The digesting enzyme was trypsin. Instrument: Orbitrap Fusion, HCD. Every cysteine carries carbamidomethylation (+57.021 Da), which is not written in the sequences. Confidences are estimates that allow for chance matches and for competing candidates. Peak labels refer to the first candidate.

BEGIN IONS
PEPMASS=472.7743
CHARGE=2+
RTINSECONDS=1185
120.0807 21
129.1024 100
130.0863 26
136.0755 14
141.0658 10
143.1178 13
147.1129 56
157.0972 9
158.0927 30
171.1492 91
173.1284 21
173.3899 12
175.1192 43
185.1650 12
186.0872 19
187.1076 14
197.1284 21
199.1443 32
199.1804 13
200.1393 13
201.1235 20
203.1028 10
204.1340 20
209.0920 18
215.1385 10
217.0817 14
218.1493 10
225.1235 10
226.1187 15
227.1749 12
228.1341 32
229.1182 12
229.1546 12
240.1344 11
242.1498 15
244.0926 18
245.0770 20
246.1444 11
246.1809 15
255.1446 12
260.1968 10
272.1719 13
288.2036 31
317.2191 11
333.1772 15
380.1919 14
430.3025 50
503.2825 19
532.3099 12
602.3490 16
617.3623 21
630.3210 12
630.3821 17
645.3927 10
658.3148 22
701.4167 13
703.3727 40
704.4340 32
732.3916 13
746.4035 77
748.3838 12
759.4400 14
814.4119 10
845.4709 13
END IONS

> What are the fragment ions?
147.1129 y1; 218.1493 y2; 617.3623 y6; 746.4035 y7; 845.4709 y8; 199.1443 b2; 129.1024 y1-H2O; 130.0863 y1-NH3; 200.1393 y2-H2O; 201.1235 y2-NH3; 171.1492 a2

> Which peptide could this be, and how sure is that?
VVEATNIAK
How sure: almost certain, 99%

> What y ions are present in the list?
y1, y2, y6, y7 and y8.